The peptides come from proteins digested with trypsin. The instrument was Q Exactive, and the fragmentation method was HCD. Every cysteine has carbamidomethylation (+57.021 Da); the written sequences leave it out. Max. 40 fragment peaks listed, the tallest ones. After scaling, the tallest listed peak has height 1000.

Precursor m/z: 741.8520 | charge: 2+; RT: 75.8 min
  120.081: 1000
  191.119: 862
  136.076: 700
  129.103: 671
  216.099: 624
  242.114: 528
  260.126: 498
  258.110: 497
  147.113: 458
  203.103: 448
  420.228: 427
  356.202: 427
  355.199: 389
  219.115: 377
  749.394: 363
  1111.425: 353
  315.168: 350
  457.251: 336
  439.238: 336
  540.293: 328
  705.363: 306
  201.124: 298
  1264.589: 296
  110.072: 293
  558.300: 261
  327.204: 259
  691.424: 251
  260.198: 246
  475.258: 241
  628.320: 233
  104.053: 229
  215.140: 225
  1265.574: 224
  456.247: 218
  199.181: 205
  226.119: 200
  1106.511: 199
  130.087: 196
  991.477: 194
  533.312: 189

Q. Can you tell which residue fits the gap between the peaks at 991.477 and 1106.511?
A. The two peaks differ by 115.034; this matches aspartate (D), residue mass 115.027.

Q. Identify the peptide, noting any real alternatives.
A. AFGTDNQTDICLK
Match confidence: 99%
Runners-up: none close

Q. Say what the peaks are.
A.
147.113: y1 +K
260.198: y2 +L
420.228: y3 +C
533.312: y4 +I
749.394: y6 +TD
991.477: y8 +NQ
1106.511: y9 +D
1264.589: y11 +GT
219.115: b2 +AF
129.103: y1-H2O
130.087: y1-NH3
191.119: a2
120.081: immonium F

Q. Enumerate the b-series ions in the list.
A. b2.